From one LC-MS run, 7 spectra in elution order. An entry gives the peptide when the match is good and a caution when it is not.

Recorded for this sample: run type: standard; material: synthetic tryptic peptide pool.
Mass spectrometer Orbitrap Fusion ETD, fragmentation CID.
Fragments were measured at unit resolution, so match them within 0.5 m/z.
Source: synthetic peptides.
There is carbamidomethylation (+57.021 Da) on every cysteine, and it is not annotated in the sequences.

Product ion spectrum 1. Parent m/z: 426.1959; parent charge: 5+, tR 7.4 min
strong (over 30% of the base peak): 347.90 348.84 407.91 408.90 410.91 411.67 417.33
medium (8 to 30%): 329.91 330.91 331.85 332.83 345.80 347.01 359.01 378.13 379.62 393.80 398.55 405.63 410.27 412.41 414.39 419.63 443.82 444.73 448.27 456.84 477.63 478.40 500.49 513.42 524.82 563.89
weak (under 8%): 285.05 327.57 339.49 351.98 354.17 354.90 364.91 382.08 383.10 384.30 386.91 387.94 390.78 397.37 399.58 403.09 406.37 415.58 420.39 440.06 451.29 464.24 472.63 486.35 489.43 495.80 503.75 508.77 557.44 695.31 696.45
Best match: unknown
Measured neutral mass: 2125.943 Da

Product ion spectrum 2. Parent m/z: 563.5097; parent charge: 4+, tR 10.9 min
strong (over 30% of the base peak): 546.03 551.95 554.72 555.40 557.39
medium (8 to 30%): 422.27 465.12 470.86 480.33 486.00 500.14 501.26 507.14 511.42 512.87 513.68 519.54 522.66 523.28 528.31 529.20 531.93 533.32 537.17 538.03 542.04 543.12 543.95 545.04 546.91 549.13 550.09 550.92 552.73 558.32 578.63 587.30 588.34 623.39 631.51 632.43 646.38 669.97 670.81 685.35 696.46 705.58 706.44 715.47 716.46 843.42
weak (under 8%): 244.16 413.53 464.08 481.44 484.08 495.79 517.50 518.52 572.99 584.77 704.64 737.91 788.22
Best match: unknown
Measured neutral mass: 2250.010 Da

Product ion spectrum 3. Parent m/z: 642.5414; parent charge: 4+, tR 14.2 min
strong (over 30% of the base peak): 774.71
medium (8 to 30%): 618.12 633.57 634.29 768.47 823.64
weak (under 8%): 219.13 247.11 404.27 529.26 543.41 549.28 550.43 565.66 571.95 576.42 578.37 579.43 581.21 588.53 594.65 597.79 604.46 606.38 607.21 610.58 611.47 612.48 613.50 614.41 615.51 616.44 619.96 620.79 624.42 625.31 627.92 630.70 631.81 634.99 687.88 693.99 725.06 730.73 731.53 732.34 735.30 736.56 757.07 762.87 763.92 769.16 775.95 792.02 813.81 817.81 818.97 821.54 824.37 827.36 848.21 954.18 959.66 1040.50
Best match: VFNQCSHLTEHEHGTEEKPCK - 0.75; something else - 0.25
Measured neutral mass: 2566.136 Da
Annotated peaks: 219.13: a2+, 247.11: b2+, 543.41: y9++, 634.29: y16-H2O+++, 768.47: y19-H2O+++, 774.71: y19+++, 823.64: y20+++, 954.18: b16++

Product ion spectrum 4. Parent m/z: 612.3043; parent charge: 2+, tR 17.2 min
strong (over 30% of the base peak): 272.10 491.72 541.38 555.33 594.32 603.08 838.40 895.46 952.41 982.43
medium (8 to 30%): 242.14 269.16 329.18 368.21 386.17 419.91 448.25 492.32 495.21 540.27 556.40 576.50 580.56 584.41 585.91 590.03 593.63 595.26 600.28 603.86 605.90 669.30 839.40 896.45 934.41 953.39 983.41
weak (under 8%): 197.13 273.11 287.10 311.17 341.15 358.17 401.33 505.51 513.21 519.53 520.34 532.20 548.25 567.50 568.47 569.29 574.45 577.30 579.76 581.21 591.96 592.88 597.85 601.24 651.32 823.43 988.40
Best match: AAVSGPEGPGEPR - 0.98
Molecular formula: C51H82N16O19
Measured neutral mass: 1222.594 Da
Annotated peaks: 242.14: b3+, 272.10: y2+, 311.17: b4-H2O+, 329.18: b4+, 358.17: a5+, 368.21: b5-H2O+, 386.17: b5+, 401.33: y3+, 419.91: y8++, 448.25: y9++, 491.72: y10++, 541.38: y11++, 555.33: y5+, 556.40: y5+ 13C, 594.32: b7-H2O+ or y6-H2O+, 603.08: prec-H2O++, 651.32: b8-H2O+, 669.30: b8+, 823.43: b10+, 838.40: y8+, 839.40: y8+ 13C, 895.46: y9+, 896.45: y9+ 13C, 934.41: b11-H2O+, 952.41: b11+, 953.39: b11+ 13C, 982.43: y10+, 983.41: y10+ 13C

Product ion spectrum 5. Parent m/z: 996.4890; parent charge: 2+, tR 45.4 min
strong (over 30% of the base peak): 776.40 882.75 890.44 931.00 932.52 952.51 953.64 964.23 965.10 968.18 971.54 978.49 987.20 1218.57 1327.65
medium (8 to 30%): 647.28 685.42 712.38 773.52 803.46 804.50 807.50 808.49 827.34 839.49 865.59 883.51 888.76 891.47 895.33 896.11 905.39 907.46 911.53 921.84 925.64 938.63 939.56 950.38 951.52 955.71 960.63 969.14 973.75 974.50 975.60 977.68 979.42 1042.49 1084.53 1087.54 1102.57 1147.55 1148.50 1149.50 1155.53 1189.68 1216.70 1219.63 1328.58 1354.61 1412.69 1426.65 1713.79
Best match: no reliable match
Measured neutral mass: 1990.963 Da

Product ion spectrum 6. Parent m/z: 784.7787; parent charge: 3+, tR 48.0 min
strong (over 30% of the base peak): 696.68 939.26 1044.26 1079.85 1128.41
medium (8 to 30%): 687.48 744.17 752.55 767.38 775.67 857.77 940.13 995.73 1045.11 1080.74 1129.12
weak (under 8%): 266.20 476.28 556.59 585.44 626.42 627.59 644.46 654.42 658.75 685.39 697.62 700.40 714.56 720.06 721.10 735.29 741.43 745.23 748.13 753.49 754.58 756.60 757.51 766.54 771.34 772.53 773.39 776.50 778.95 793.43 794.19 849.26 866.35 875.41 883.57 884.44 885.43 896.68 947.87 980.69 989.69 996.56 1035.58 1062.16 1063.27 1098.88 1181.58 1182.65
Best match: no confident match
Measured neutral mass: 2351.314 Da

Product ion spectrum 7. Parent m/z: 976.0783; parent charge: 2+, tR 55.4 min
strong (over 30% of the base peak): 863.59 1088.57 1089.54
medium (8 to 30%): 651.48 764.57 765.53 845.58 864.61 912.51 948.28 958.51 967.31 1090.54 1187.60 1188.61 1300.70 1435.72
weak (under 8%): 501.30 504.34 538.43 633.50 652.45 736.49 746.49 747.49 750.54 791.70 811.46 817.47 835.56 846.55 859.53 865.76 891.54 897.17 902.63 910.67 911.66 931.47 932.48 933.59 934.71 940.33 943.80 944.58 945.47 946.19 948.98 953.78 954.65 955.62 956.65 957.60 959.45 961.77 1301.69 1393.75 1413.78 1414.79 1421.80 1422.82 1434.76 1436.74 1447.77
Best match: unidentified
Measured neutral mass: 1950.142 Da